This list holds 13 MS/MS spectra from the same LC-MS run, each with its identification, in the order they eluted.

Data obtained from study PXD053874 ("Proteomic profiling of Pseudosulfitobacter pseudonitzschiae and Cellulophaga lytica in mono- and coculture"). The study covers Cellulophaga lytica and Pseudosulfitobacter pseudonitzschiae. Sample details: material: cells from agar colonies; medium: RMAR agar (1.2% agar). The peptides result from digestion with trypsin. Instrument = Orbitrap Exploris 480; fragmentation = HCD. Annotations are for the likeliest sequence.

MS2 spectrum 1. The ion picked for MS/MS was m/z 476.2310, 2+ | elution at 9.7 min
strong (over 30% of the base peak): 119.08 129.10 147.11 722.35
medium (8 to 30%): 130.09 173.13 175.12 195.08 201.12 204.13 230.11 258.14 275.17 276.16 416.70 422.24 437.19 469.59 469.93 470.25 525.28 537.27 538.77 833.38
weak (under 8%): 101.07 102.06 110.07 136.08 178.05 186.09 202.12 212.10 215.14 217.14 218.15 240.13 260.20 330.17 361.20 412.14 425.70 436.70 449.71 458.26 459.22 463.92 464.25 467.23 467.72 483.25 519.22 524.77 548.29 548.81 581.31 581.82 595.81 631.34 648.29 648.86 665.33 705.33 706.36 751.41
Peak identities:
ion	m/z
y1+	147.11
y2+	204.13
y3+	275.17
y4+	422.24
y5+	537.27
y6+	665.33
y7+	722.35
y8++	425.70
b2+	230.11
y1-H2O+	129.10
y1-NH3+	130.09
y3-NH3+	258.14
y6-NH3+	648.29
y7-NH3+	705.33
y8-NH3+	833.38
y8-H2O++	416.70
b2-H2O+	212.10
a2+	202.12
prec-H2O++	467.23
prec-NH3++	467.72
int(QG)	186.09
Imm-Q	101.07
Best match: TQGQDFAGK
Match confidence: 0.99
Elemental formula: C40H62N12O15
Matched intensity: 51%
Bonds covered: 8 of 8

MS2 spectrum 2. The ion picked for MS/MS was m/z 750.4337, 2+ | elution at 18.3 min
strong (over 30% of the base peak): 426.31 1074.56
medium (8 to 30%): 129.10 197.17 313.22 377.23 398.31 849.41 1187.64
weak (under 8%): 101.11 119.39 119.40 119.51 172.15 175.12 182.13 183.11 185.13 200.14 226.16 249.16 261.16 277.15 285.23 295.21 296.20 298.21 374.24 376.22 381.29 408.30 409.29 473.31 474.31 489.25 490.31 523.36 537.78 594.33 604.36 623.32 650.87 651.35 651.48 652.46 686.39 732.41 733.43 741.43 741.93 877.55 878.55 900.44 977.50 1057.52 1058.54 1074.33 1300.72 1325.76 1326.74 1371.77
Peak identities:
ion	m/z
y1+	175.12
y5+	623.32
y7+	849.41
y8+	977.50
y8++	489.25
y9+	1074.56
y9++	537.78
y10+	1187.64
y10++	594.33
y11+	1300.72
y11++	650.87
y12+	1371.77
y12++	686.39
b2+	200.14
b3+	313.22
b4+	426.31
b5+	523.36
b8+	877.55
b12+	1325.76
b2-H2O+	182.13
b2-NH3+	183.11
b3-H2O+	295.21
b3-NH3+	296.20
b4-H2O+	408.30
a1+	101.11
a2+	172.15
a3+	285.23
a4+	398.31
prec-H2O++	741.43
prec-NH3++	741.93
int(AL)	185.13
int(PK)	226.16
int(ALL)	298.21
Best match: KALLPKPEGYVER
Match confidence: 0.99
Elemental formula: C69H114N18O19
Matched intensity: 74%
Bonds covered: 8 of 12

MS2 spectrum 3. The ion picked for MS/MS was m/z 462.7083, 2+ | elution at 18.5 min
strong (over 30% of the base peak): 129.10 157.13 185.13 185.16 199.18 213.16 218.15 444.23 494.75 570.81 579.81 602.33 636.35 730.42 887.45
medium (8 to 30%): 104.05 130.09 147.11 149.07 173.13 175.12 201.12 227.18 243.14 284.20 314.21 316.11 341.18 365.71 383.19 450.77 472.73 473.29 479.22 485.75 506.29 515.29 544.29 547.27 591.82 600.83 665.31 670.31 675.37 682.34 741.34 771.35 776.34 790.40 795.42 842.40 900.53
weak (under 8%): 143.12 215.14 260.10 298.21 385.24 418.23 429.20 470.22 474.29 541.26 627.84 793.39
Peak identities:
ion	m/z
y1+	147.11
y4+	479.22
y5+	665.31
b2+	260.10
y1-H2O+	129.10
y1-NH3+	130.09
y6-NH3+	776.34
Imm-M	104.05
Best match: MQWC[+71.0371]TGK
Match confidence: 0.90

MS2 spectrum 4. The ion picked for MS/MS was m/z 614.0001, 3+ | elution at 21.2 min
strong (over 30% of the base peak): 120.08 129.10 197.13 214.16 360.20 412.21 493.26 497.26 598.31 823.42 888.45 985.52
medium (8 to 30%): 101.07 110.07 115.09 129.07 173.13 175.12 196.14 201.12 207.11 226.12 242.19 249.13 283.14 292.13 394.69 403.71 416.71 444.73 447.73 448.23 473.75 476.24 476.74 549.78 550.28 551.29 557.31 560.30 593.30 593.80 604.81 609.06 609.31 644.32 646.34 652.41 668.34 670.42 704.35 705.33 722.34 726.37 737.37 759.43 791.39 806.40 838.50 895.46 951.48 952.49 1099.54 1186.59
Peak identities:
ion	m/z
y6+	704.35
y7+	791.39
y8+	888.45
y8++	444.73
b6+	670.42
b8+	838.50
y1-H2O+	129.10
b6-H2O+	652.41
b11-NH3++	560.30
Imm-Q	101.07
Best match: KVEILSPANPSSDNLQK
Match confidence: 0.90
Elemental formula: C79H134N22O28
Matched intensity: 19%
Bonds covered: 5 of 16
Probable second peptide in the scan: QINDNHKLSLTSFGAPQTHGQR, 4+, precursor 613.07. Ions: y1+ 175.12, y3+ 360.20, y4+ 497.26, y5+ 598.31, y6+ 726.37, y7+ 823.42, y9+ 951.48

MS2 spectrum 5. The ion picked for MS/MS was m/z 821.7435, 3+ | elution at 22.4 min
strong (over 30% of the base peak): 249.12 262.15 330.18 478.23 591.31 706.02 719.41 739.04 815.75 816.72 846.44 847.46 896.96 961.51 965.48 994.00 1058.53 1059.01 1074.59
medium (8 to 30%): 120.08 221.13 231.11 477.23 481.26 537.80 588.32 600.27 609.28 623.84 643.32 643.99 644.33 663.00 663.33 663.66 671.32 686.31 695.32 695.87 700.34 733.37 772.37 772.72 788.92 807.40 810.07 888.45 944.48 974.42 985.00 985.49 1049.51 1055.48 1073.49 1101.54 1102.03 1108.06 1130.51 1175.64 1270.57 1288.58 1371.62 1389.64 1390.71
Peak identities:
ion	m/z
y2+	262.15
y4+	478.23
y5+	591.31
y6+	719.41
y7+	847.46
y8+	961.51
y8++	481.26
y9+	1074.59
y9++	537.80
y10+	1175.64
y10++	588.32
y11++	623.84
y13++	695.87
y15++	788.92
y16++	846.44
y17++	896.96
y18++	965.48
y19++	994.00
y20++	1058.53
y20+++	706.02
y21++	1108.06
y21+++	739.04
y22+++	772.72
b2+	249.12
b4+	477.23
b6+	671.32
b7+	772.37
b9+	974.42
b10+	1073.49
b11+	1130.51
b12++	609.28
b13+	1288.58
b14+	1389.64
b14++	695.32
b21++	1101.54
y8-NH3+	944.48
y17-NH3++	888.45
y19-NH3++	985.49
y20-H2O++	1049.51
b2-H2O+	231.11
b3-H2O+	330.18
b10-H2O+	1055.48
b12-H2O++	600.27
b13-H2O+	1270.57
b14-H2O+	1371.62
b14-H2O++	686.31
a2+	221.13
a6+	643.32
prec-H2O+++	815.75
Imm-F	120.08
Best match: FTVEGHTDSVGSATLNQKLSESR
Match confidence: 0.99
Elemental formula: C103H167N31O39
Matched intensity: 83%
Bonds covered: 20 of 22

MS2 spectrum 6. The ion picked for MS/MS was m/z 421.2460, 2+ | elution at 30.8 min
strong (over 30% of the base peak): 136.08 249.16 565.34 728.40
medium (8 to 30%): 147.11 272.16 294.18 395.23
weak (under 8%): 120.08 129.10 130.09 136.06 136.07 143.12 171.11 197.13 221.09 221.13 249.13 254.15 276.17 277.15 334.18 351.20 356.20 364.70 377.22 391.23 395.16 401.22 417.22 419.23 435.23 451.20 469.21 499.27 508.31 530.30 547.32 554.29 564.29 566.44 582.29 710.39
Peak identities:
ion	m/z
y1+	147.11
y2+	294.18
y3+	395.23
y4+	508.31
y5+	565.34
y6+	728.40
y6++	364.70
b2+	277.15
b3+	334.18
y1-H2O+	129.10
y1-NH3+	130.09
y2-H2O+	276.17
y3-H2O+	377.22
y5-H2O+	547.32
y6-H2O+	710.39
b5-H2O+	530.30
a2+	249.16
int(GI-CO)	143.12
int(GI)	171.11
int(YG)	221.09
int(GIT-H2O)	254.15
int(GIT)	272.16
int(GITF)	419.23
int(YGIT)	435.23
Imm-F	120.08
Imm-Y	136.08
Best match: LYGITFK
Match confidence: 0.99
Elemental formula: C42H64N8O10
Matched intensity: 92%
Bonds covered: 6 of 6

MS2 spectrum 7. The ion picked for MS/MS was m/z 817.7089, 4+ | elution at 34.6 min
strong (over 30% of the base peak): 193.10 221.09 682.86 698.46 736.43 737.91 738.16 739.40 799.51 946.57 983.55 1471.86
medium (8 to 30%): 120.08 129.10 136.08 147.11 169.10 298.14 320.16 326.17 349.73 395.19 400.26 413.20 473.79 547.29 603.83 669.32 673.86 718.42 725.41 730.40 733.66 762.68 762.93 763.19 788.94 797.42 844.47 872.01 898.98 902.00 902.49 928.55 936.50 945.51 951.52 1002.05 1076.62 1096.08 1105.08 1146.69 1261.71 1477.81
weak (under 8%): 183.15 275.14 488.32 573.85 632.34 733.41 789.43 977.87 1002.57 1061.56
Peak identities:
ion	m/z
y1+	147.11
y4+	488.32
y6+	698.46
y6++	349.73
y7+	799.51
y7++	400.26
y8+	946.57
y8++	473.79
y10+	1146.69
y10++	573.85
y11+	1261.71
y13+	1471.86
y13++	736.43
y16++	872.01
y17++	928.55
y21++	1076.62
y28+++	983.55
y28++++	737.91
y29++++	762.68
b2+	221.09
b3+	320.16
b18++	898.98
b21++	1061.56
b22++	1105.08
y1-H2O+	129.10
b22-H2O++	1096.08
a2+	193.10
int(PA)	169.10
int(PAE)	298.14
int(PID)	326.17
int(PIDS)	413.20
int(PAEENK)	669.32
Imm-F	120.08
Imm-Y	136.08
y28++++ 13C	738.16
y29++++ 13C	762.93
y29++++ 13C2	763.19
Best match: GYVPAEENKKPGAAIGTIPIDSIFTPIKNVK
Match confidence: 0.90
Elemental formula: C150H243N37O44
Matched intensity: 70%
Bonds covered: 14 of 30

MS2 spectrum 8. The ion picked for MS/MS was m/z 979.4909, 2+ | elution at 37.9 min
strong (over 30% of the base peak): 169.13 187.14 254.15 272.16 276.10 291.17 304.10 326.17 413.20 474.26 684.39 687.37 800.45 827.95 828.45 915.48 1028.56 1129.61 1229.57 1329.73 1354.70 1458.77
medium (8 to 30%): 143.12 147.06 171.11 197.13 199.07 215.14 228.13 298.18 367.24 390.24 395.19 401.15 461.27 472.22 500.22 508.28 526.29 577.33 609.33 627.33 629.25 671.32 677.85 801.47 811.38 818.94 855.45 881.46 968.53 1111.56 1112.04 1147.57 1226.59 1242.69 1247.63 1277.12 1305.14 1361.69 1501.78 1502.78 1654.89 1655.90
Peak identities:
ion	m/z
y3+	291.17
y4+	390.24
y5+	461.27
y7+	687.37
y8+	800.45
y9+	915.48
y10+	1028.56
y11+	1129.61
y12+	1242.69
y13+	1329.73
y14+	1458.77
y16+	1654.89
y16++	827.95
b2+	304.10
b3+	401.15
b4+	500.22
b5+	629.25
y16-H2O++	818.94
a1+	147.06
a2+	276.10
a4+	472.22
int(AV-CO)	143.12
int(PV-CO)	169.13
int(AV)	171.11
int(LT-CO)	187.14
int(PV)	197.13
int(LT)	215.14
int(EPV)	326.17
int(PVES)	413.20
int(PVESL)	526.29
y16++ 13C	828.45
y16+ 13C	1655.90
Best match: C[+71.0371]EPVESLTIDLPEAVSGK
Match confidence: 0.90

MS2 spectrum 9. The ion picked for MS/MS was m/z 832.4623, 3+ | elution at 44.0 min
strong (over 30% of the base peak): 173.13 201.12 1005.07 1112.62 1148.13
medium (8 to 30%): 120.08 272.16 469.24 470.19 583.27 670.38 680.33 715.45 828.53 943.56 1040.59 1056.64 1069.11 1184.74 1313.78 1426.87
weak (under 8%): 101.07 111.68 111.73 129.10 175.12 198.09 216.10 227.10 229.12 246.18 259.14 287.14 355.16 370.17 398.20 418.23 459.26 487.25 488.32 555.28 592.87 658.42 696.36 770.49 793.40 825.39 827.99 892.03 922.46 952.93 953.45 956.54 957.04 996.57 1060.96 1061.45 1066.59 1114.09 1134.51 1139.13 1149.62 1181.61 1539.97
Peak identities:
ion	m/z
y1+	175.12
y4+	488.32
y6+	658.42
y7+	715.45
y8+	828.53
y9+	943.56
y10+	1056.64
y11+	1184.74
y11++	592.87
y12+	1313.78
y13+	1426.87
y14+	1539.97
y14++	770.49
y15++	827.99
y16++	892.03
y17++	956.54
y18++	1005.07
y19++	1040.59
y20++	1069.11
y21++	1112.62
y22++	1148.13
b2+	201.12
b3+	272.16
b6+	487.25
y18-NH3++	996.57
y22-H2O++	1139.13
b5-H2O+	398.20
b6-H2O+	469.24
a2+	173.13
a6+	459.26
int(ASG-H2O)	198.09
int(ASG)	216.10
int(PE)	227.10
int(DI)	229.12
int(ASGA)	287.14
int(PEQ)	355.16
int(PEQDI)	583.27
int(PEQDII)	696.36
Imm-Q	101.07
y17++ 13C	957.04
Best match: TVASGAPEQDIIEKIDIGGISLIR
Match confidence: 0.99
Elemental formula: C109H187N29O37
Matched intensity: 82%
Bonds covered: 19 of 23

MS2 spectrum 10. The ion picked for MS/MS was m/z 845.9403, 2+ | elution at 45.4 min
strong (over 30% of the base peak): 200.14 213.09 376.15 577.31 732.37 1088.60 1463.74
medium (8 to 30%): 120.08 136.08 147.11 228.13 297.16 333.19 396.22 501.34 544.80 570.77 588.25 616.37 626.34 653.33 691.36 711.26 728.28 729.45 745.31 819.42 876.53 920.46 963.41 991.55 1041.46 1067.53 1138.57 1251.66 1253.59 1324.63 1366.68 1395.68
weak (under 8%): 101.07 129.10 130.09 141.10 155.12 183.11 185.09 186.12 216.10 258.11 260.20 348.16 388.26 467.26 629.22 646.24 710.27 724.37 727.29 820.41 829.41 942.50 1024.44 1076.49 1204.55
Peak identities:
ion	m/z
y1+	147.11
y2+	260.20
y3+	388.26
y4+	501.34
y5+	616.37
y6+	729.45
y7+	876.53
y8+	991.55
y9+	1088.60
y9++	544.80
y10+	1251.66
y10++	626.34
y11+	1366.68
y12+	1463.74
y12++	732.37
b2+	228.13
y1-H2O+	129.10
y1-NH3+	130.09
a2+	200.14
int(PD-CO)	185.09
int(PD)	213.09
int(PDY)	376.15
Imm-Q	101.07
Imm-F	120.08
Imm-Y	136.08
Best match: NIPDYPDFLDIQIK
Match confidence: 0.99
Elemental formula: C79H119N17O24
Matched intensity: 58%
Bonds covered: 12 of 13

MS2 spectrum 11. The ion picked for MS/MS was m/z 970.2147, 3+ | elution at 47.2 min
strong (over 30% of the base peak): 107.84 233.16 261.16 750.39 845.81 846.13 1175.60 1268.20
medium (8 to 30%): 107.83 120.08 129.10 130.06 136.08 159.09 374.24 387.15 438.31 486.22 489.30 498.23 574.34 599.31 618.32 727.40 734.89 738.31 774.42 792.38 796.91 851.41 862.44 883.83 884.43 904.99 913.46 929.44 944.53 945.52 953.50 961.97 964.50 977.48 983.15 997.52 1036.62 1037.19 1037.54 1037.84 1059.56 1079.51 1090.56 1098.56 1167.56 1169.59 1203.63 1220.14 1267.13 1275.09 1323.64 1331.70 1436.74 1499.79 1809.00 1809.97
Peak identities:
ion	m/z
y3+	489.30
y6+	774.42
y8+	944.53
y9+	1059.56
y13+	1499.79
y13++	750.39
y16+	1809.00
y16++	904.99
y23++	1268.20
b2+	261.16
b3+	374.24
a2+	233.16
int(PSSD)	387.15
int(VLKP)	438.31
int(PSSDV)	486.22
Imm-F	120.08
Imm-W	159.09
Best match: FLLPSSDVLKPIVPETLDGLGLDWKR
Match confidence: 0.90
Elemental formula: C136H218N32O38
Matched intensity: 35%
Bonds covered: 8 of 25

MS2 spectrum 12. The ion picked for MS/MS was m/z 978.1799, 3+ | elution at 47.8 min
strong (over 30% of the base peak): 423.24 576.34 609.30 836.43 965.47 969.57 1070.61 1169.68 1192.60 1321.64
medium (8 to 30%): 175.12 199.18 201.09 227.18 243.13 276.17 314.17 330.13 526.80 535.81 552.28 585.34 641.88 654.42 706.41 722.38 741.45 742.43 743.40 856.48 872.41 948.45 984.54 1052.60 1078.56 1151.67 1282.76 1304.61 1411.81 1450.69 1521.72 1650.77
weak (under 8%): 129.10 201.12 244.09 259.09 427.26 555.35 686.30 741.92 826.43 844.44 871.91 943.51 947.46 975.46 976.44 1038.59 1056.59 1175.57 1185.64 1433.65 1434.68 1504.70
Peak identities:
ion	m/z
y1+	175.12
y2+	276.17
y3+	423.24
y4+	552.28
y5+	609.30
y6+	722.38
y7+	836.43
y8+	965.47
y9+	1078.56
y10+	1192.60
y11+	1321.64
y12+	1450.69
y13+	1521.72
y14+	1650.77
b2+	227.18
b4+	427.26
b5+	555.35
b6+	654.42
b7+	741.45
b8+	856.48
b9+	969.57
b10+	1070.61
b10++	535.81
b11+	1169.68
b11++	585.34
b12+	1282.76
b12++	641.88
b13+	1411.81
b13++	706.41
b14++	741.92
b18++	984.54
y8-H2O+	947.46
y8-NH3+	948.45
y10-NH3+	1175.57
y11-NH3+	1304.61
y12-NH3+	1433.65
y13-NH3+	1504.70
b10-H2O+	1052.60
b10-H2O++	526.80
b11-H2O+	1151.67
b11-H2O++	576.34
a2+	199.18
int(AE)	201.09
int(TV)	201.12
int(LE)	243.13
int(EN)	244.09
int(EE)	259.09
int(LAE)	314.17
int(EAE)	330.13
b14++ 13C	742.43
Best match: LLAEKVSDITVLEAEENIENLGEFTR
Match confidence: 0.99
Elemental formula: C128H210N32O46
Matched intensity: 92%
Bonds covered: 23 of 25

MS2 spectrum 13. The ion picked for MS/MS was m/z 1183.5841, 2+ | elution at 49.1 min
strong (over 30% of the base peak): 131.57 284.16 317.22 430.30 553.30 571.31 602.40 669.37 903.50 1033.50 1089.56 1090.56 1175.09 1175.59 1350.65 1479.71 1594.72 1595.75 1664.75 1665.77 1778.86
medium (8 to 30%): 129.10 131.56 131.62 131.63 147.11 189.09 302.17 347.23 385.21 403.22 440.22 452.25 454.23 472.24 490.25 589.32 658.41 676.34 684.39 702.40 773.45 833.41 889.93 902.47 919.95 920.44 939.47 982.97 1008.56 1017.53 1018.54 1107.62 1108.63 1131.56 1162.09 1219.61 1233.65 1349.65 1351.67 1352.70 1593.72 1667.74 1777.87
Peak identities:
ion	m/z
y1+	147.11
y3+	347.23
y5+	602.40
y7+	903.50
y8+	1018.54
y9+	1089.56
y11+	1349.65
y13+	1593.72
y14+	1664.75
y15+	1777.87
b2+	189.09
b3+	302.17
b4+	403.22
b5+	490.25
b6+	589.32
b7+	702.40
b8+	773.45
b10+	1017.53
y1-H2O+	129.10
b3-H2O+	284.16
b4-H2O+	385.21
b5-H2O+	472.24
b6-H2O+	571.31
b7-H2O+	684.39
y11+ 13C	1350.65
Best match: TSLTSVIADEMEADWDRVSIK
Match confidence: 0.99
Elemental formula: C101H164N26O37S
Matched intensity: 36%
Bonds covered: 14 of 20
Probable second peptide in the scan: NVRGELPLEVEDLEDEVLGLK, 2+, precursor 1183.64. Ions: y3+ 317.22, y4+ 430.30, y6+ 658.41, b6+ 669.37, b10+ 1107.62